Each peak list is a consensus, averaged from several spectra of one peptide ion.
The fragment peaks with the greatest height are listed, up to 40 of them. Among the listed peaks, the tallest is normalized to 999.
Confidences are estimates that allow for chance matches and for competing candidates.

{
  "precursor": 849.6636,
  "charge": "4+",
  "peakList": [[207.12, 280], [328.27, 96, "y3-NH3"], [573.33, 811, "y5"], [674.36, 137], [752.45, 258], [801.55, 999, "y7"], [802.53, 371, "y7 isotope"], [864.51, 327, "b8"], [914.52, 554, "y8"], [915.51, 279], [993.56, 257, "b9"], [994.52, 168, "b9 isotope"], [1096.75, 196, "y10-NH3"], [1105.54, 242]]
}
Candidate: HNDELAALETWDNGKPYEQAAQIEVPMVAR
Estimated probability: 60%

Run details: The biological source of the sample is Zea mays. Fragmentation was done with HCD. Fragment masses are of low resolution, good to about 0.5 m/z.